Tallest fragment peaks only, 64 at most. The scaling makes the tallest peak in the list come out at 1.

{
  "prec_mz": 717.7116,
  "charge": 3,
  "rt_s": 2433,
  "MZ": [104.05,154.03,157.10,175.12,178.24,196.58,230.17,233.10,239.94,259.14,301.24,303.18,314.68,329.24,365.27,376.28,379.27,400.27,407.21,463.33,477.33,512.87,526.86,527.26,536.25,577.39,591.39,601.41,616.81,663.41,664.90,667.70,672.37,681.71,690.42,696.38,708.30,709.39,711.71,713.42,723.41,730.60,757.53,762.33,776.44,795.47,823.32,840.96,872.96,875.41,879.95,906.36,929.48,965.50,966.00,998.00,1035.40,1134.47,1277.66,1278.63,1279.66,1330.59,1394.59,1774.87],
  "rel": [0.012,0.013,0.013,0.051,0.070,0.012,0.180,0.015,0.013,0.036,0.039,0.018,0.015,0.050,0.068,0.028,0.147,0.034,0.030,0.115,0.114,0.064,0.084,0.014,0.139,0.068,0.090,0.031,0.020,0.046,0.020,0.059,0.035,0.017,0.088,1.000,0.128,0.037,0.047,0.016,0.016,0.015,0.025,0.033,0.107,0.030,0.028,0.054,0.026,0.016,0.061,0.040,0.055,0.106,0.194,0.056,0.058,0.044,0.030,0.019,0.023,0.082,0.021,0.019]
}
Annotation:
175.12 → y1 +R
407.21 → y3 +MT
536.25 → y4 +E
708.30 → y6 +GD
823.32 → y7 +D
1394.59 → y12
329.24 → b1 +(tmt)-V
400.27 → b2 +A
757.53 → b3 +K(tmt)
379.27 → b3(2+)
477.33 → b5(2+) +PV
526.86 → b6(2+) +V
591.39 → b7(2+) +E
664.90 → b8(2+) +M(ox)
872.96 → b12(2+)
259.14 → y2-NH3
906.36 → y8-CH4SO
1035.40 → y9-CH4SO
1134.47 → y10-CH4SO
1330.59 → y12-CH4SO
713.42 → b9-H2O(2+)
929.48 → b13-H2O(2+)
301.24 → a1
696.38 → prec-CH4SO(3+)
711.71 → prec-H2O(3+)
104.05 → immonium M
230.17 → whole tag
Assignment: (tmt)-VAK(tmt)PVVEM(ox)DGDEMTR, high, 99%
Mods: a TMT 6/10/11-plex tag on the N-terminus, a TMT 6/10/11-plex tag on K3 and oxidation on M8; Molecular formula: C85[13C]8H157N21[15N]2O30S2; Monoisotopic mass: 2150.1117 Da; Organism: Felis catus; Precursor neutral mass: 2150.113 Da; Residues the ladder does not order: P4-V5, G10-D11, M13-T14

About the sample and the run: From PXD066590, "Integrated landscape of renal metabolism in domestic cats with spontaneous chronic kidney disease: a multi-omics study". The sample was obtained from Felis catus. The protein sample was treated with trypsin for digestion. Instrument for these spectra: Orbitrap Fusion Lumos.